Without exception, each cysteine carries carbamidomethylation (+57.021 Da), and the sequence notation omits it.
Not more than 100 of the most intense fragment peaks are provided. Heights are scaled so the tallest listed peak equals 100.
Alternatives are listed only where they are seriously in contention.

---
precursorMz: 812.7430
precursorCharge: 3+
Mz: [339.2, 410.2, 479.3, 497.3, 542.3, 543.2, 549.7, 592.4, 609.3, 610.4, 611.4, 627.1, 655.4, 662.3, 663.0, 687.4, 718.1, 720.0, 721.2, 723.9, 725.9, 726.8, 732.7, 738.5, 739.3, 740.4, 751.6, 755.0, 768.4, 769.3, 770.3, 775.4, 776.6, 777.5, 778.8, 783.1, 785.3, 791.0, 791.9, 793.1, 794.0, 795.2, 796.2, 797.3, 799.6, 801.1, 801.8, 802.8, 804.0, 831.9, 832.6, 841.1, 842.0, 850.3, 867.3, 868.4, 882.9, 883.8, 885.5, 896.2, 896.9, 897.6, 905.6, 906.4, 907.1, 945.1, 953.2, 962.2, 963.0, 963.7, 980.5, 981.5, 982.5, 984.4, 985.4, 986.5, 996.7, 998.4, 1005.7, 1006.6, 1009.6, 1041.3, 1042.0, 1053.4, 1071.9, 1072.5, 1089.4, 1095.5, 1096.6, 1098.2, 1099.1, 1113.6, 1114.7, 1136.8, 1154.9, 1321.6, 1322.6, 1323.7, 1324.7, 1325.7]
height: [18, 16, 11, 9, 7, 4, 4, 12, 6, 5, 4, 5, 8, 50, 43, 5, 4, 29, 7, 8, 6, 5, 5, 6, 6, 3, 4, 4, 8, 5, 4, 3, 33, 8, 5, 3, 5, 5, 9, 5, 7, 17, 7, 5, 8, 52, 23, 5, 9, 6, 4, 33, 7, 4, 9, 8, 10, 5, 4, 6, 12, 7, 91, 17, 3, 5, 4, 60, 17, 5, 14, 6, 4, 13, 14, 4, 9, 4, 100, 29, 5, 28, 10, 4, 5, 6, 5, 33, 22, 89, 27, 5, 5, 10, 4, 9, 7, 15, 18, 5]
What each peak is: 1005.7: y17^2 | 905.6: y15^2 | 1098.2: y19^2 | 962.2: y16^2 | 662.3: y11^2 | 1095.5: b10-18 | 841.1: y14^2 | 776.6: y13^2 | 720.0: y12^2 | 1041.3: y18^2 | 1096.6: b10-18 M+1 | 339.2: b3-17 | 410.2: b4-17 | 1323.7: y11 | 980.5: b9-18 | 984.4: y8 | 1136.8: b20-18^2 | 867.3: b8-18 | 497.3: b5-17 | 996.7: y17-18^2 | 1321.6: b12-18 | 768.4: y6 | 655.4: y5 | 542.3: y4 | 1322.6: b12-18 M+1 | 769.3: y6 M+1 | 1113.6: b10 | 998.4: b9 | 885.5: b8
Peptide: QLNASLEEIDPEITDIIEHEK (prob. 0.99)
PTMs: none; Molecular formula: C105H170N26O40; Monoisotopic mass: 2435.2068 Da; Intensity explained: 55%; Cleavages seen: 13 of 20; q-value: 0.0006; Source protein: Serine hydroxymethyltransferase (KP509_28G027700, A0A8T2RCT2); Protein positions: 56-76; Neutral mass: 2435.207 Da; Order not shown by the fragments: Q1-L2, P11-I13, T14-D15, E18-K21

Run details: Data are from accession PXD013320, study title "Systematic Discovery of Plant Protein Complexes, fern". Sample source (organism): Ceratopteris richardii. Experimental condition: run type: fraction series; material: frond extract; extract: native extract, size exclusion chromatography. Proteins were cut into peptides with trypsin. The data come from Orbitrap Fusion. The fragment scans are low resolution (about ±0.5 m/z).